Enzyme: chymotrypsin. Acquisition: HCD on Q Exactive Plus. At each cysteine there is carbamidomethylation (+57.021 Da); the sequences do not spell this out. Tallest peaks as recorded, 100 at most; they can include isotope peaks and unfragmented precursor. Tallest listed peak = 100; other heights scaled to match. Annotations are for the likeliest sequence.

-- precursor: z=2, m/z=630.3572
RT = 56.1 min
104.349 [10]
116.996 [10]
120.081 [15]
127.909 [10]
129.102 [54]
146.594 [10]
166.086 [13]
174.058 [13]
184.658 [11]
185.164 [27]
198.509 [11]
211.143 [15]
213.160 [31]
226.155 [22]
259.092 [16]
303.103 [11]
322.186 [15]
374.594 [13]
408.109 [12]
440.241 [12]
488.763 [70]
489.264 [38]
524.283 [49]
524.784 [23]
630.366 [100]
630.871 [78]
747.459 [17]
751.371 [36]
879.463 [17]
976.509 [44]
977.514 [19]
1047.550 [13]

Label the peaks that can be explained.
166.09 y1 +F; 322.19 y2 +R; 751.37 y7; 879.46 y8 +K; 440.24 y8²⁺; 976.51 y9 +P; 488.76 y9²⁺; 1047.55 y10 +A; 524.28 y10²⁺; 213.16 b2 +VL; 185.16 a2; 226.16 internal-PK; 120.08 imm F; 489.26 y9²⁺ 13C; 524.78 y10²⁺ 13C; 977.51 y9 13C

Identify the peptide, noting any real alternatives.
1) VLAPKGSLGDRF (very high, 99%)

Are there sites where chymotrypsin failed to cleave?
2 missed: after L2 and L8.

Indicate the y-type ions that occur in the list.
y1, y2, y7, y8, y9 and y10.

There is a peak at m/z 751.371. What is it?
m/z 751.371 is assigned as y7, that is, the last 7 residues (GSLGDRF), charge 1+.